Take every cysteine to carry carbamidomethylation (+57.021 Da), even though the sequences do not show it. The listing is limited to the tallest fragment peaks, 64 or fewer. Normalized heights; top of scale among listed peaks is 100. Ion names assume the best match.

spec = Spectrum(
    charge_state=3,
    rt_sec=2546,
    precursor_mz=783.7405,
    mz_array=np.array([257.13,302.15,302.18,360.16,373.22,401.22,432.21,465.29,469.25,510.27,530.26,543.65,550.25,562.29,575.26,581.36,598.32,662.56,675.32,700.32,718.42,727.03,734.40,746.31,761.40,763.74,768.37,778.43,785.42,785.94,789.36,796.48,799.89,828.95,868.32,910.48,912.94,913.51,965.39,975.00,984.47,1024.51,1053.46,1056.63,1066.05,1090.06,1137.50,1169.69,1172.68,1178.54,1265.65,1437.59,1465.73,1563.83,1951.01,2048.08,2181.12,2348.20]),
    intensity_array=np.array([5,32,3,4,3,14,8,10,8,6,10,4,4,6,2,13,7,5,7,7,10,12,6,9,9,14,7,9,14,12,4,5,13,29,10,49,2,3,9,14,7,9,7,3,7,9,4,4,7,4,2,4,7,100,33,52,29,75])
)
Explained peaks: 581.36 y5, 718.42 y6, 1056.63 y9, 785.42 y14 2+, 828.95 y15 2+, 910.48 y16 2+, 975.00 y17 2+, 2048.08 y18, 1090.06 y19 2+, 302.15 b3, 401.22 b4, 530.26 b5, 675.32 b6-H2O, 360.16 int(MVE)
Sequence: AVMVEYSSPNTNKPLHLGHVR (prob. 0.90)
Modified residues: none
Chemical formula: C103H165N31O30S
Calculated monoisotopic mass: 2348.2059 Da
Mass error: -2.7 ppm
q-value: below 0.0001
From protein: Arginine--tRNA ligase (argS, A5FND6)
Position in protein: 115-135
Measured neutral mass: 2348.200 Da
Order taken from the database: A1-V2, S8-N12, K13-L15, L17-R21

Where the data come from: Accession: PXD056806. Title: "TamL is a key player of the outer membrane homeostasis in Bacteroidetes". Organism of origin: Flavobacterium johnsoniae. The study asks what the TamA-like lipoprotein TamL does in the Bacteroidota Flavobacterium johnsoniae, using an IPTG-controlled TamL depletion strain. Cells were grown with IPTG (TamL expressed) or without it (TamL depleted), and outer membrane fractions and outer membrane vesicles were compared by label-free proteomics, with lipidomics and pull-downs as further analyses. Sample details: medium: CYE medium. The sample was digested using trypsin. For these measurements the instrument was timsTOF Pro.